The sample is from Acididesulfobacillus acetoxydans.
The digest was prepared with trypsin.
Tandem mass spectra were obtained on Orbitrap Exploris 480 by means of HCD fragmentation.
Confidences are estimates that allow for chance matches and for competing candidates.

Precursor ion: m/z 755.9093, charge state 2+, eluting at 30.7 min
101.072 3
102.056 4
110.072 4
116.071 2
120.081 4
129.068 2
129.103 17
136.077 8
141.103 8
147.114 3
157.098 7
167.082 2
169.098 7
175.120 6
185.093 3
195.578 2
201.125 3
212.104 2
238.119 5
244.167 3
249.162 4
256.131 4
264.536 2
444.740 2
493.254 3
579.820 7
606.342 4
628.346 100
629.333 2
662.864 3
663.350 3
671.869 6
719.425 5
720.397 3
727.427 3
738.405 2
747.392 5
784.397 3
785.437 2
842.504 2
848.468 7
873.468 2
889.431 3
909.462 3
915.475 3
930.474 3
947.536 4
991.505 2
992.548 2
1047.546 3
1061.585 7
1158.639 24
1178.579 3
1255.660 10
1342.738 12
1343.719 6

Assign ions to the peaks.
| m/z | ion |
|---|---|
| 175.120 | y1 +R |
| 493.254 | y4 +NGF |
| 606.342 | y5 +L |
| 719.425 | y6 +I |
| 848.468 | y7 +E |
| 947.536 | y8 +V |
| 1061.585 | y9 +N |
| 1158.639 | y10 +P |
| 579.820 | y10++ |
| 628.346 | y11++ +P |
| 671.869 | y12++ +S |
| 720.397 | y13++ +P |
| 169.098 | b2 +AP |
| 256.131 | b3 +S |
| 663.350 | b7 |
| 662.864 | y12-H2O++ |
| 238.119 | b3-H2O |
| 141.103 | a2 |
| 747.392 | parent-NH3++ |
| 157.098 | int PS-CO |
| 167.082 | int PS-H2O |
| 185.093 | int PS |
| 212.104 | int PN |
| 102.056 | imm(E) |
| 120.081 | imm(F) |

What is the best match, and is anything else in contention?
{"APSPPNVEILNGFR": "secure"}

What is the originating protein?
AIR synthase related protein, C-terminal domain (DEACI_1918, A0A8S0WNE0), residues 212 to 225.

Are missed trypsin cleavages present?
Count: 0.

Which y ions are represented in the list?
y1, y4, y5, y6, y7, y8, y9, y10, y11, y12 and y13.